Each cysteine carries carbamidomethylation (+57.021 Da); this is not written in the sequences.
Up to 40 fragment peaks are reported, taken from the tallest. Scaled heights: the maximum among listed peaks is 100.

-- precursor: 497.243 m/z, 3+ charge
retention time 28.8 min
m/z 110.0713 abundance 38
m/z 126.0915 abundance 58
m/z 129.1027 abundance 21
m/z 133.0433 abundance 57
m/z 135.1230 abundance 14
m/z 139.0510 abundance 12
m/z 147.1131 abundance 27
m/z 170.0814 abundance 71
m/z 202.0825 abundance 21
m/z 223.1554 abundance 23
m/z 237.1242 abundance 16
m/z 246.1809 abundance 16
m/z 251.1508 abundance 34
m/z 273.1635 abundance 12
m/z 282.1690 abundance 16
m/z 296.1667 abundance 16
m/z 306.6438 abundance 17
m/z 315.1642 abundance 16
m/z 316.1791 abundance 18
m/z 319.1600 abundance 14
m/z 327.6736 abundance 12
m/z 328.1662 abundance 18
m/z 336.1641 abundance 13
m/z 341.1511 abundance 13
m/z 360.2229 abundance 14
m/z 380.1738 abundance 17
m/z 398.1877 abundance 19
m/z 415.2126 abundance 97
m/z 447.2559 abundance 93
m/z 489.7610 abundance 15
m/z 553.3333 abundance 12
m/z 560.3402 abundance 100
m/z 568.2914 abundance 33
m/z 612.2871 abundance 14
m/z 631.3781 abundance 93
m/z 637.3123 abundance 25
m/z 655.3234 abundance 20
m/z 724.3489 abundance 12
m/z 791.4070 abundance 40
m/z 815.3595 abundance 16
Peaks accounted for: 147.1131 y1, 246.1809 y2, 360.2229 y3, 447.2559 y4, 560.3402 y5, 631.3781 y6, 791.4070 y7, 251.1508 b2, 398.1877 b3, 612.2871 b4, 306.6438 b4 2+, 129.1027 y1-H2O, 380.1738 b3-H2O, 341.1511 b5-H2O 2+, 223.1554 a2, 202.0825 int(SN), 315.1642 int(LSN), 110.0713 H immonium, 133.0433 C(cam) immonium
Ranking:
1) HIM[Oxidation]K[Malonyl]SCALSNVK - 0.99
Molecular formula: C61H104N18O21S2 | Share of listed intensity explained: 57% | Backbone bonds with an ion: 10 of 11 | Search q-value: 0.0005 | From protein: Cytosolic 10-formyltetrahydrofolate dehydrogenase (Aldh1l1, Q8R0Y6) | Position in protein: 657-668 | Protein's organism: Mus musculus | Observed mass: 1488.707 Da | Order not shown by the fragments: H1-I2

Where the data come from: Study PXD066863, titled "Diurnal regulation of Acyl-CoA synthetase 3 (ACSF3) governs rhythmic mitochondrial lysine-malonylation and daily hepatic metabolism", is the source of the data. Derived from Mus musculus. Protease used: trypsin. The peptide ions were fragmented by HCD; the mass spectrometer was Orbitrap Exploris 480.